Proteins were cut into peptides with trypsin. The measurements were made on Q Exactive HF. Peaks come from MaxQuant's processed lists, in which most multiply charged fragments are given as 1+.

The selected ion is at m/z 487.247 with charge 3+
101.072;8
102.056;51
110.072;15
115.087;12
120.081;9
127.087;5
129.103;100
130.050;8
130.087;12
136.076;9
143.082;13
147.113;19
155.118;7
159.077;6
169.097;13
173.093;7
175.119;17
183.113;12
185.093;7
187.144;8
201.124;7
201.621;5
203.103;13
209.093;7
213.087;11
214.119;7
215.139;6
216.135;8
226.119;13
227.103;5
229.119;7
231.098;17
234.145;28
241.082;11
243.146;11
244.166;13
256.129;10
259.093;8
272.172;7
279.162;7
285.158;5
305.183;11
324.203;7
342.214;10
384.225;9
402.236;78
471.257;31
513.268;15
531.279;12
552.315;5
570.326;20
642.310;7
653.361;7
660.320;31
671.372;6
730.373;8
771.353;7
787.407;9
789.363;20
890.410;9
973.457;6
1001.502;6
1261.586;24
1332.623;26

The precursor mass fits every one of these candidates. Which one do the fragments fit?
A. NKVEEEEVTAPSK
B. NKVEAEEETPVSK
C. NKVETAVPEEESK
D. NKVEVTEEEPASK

Final answer: D, NKVEVTEEEPASK.

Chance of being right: 0.99
Interpreted peaks: 102.06 is imm. E | 129.10 is y1-H2O | 130.09 is y1-NH3 | 147.11 is y1 | 159.08 is int. AS | 169.10 is int. PA | 183.11 is int. VT-H2O | 201.12 is int. VT | 201.62 is y4++ | 203.10 is int. TE-CO | 209.09 is int. EP-H2O | 213.09 is int. TE-H2O | 216.14 is y2-H2O | 226.12 is b2-NH3 | 227.10 is int. EP | 229.12 is int. VE | 231.10 is int. TE | 234.15 is y2 | 241.08 is int. EE-H2O | 243.15 is b2 | 256.13 is int. PAS | 259.09 is int. EE | 305.18 is y3 | 324.20 is b3-H2O | 342.21 is b3 | 384.23 is y4-H2O | 402.24 is y4 | 471.26 is b4 | 513.27 is y5-H2O | 531.28 is y5 | 552.32 is b5-H2O | 570.33 is b5 | 642.31 is y6-H2O | 653.36 is b6-H2O | 660.32 is y6 | 671.37 is b6 | 730.37 is parent++ | 771.35 is y7-H2O | 789.36 is y7 | 890.41 is y8